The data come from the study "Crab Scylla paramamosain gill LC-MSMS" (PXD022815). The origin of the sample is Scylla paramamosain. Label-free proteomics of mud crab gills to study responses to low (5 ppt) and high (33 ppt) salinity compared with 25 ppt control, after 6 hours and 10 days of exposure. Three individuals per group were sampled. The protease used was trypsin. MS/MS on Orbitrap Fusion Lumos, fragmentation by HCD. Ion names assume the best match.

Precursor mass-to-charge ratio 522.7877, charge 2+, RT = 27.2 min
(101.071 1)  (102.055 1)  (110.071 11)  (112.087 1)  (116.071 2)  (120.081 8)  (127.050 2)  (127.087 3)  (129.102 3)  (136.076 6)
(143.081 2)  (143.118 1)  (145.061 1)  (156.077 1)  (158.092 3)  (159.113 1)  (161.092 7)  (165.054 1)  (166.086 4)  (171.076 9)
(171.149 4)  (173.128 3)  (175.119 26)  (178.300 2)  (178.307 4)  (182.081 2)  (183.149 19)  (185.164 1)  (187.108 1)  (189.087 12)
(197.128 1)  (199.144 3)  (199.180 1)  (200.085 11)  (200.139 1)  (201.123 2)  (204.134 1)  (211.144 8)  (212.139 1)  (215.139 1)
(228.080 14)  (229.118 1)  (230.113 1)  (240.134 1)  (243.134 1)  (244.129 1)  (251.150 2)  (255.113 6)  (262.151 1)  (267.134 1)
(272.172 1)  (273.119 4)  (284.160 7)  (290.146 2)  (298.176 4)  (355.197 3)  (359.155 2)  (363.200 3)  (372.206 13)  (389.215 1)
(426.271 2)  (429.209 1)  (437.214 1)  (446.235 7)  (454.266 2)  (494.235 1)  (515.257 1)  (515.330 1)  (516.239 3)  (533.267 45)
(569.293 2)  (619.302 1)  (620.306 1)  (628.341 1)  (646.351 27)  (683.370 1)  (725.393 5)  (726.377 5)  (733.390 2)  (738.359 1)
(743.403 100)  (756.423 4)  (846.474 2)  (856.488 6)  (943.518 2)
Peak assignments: 175.119 (y1); 290.146 (y2); 389.215 (y3); 446.235 (y4); 533.267 (y5); 267.134 (y5++); 646.351 (y6); 743.403 (y7); 372.206 (y7++); 856.488 (y8); 943.518 (y9); 189.087 (b2); 158.092 (y1-NH3); 273.119 (y2-NH3); 429.209 (y4-NH3); 515.257 (y5-H2O); 516.239 (y5-NH3); 628.341 (y6-H2O); 725.393 (y7-H2O); 726.377 (y7-NH3); 363.200 (y7-H2O++); 171.076 (b2-H2O); 284.160 (b3-H2O); 161.092 (a2); 127.050 (SG-H2O internal); 145.061 (SG internal); 173.128 (SL-CO internal); 183.149 (LP-CO internal); 201.123 (SL internal); 211.144 (LP internal); 244.129 (SGV internal); 298.176 (SLP internal); 355.197 (PLSG internal); 359.155 (SGVD internal); 454.266 (PLSGV internal); 569.293 (PLSGVD internal); 112.087 (imm(R-NH3))
Potential peptides: {"TSLPLSGVDR": "confident"}
Modifications: none
Calculated monoisotopic mass: 1043.5611 Da
Explained intensity: 73%
Backbone bonds with an ion: 9 of 9
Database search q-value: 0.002
Protein match: N-myc downstream regulated (O3P69_004730, A0AAW0UAY8)
Location: 293-302
Neutral mass: 1043.561 Da
Residues the ladder does not order: none